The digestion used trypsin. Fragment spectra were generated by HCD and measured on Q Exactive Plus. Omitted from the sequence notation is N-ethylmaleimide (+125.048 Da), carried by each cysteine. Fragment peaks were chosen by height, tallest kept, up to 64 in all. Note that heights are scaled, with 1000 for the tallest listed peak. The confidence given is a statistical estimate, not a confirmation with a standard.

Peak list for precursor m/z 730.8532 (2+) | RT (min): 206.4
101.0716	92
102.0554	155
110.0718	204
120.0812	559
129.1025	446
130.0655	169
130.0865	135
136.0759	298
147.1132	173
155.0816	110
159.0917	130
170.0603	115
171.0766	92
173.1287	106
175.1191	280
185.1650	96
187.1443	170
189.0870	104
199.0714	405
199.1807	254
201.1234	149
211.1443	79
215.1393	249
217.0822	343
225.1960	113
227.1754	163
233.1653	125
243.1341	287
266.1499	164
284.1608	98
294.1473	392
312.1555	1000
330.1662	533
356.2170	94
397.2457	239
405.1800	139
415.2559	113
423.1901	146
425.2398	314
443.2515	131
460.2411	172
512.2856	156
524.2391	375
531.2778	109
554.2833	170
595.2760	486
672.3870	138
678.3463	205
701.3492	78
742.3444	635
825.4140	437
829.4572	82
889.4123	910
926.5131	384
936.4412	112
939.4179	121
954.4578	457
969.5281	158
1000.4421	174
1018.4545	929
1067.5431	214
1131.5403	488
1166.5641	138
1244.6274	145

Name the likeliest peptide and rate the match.
#1 ESLLEFFATEM[Oxidation]K (confidence 0.99)

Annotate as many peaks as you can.
147.1132,y1
294.1473,y2
423.1901,y3
524.2391,y4
595.2760,y5
742.3444,y6
889.4123,y7
1018.4545,y8
1131.5403,y9
1244.6274,y10
217.0822,b2
330.1662,b3
443.2515,b4
129.1025,y1-H2O
130.0865,y1-NH3
405.1800,y3-H2O
460.2411,y4-CH4SO
531.2778,y5-CH4SO
678.3463,y6-CH4SO
825.4140,y7-CH4SO
954.4578,y8-CH4SO
1000.4421,y8-H2O
1067.5431,y9-CH4SO
199.0714,b2-H2O
312.1555,b3-H2O
425.2398,b4-H2O
554.2833,b5-H2O
701.3492,b6-H2O
102.0554,a1
189.0870,a2
415.2559,a4
173.1287,int SL-CO
199.1807,int LL-CO
201.1234,int SL
215.1393,int LE-CO
227.1754,int LL
243.1341,int LE
356.2170,int LLE
120.0812,immonium F

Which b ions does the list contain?
b2, b3 and b4.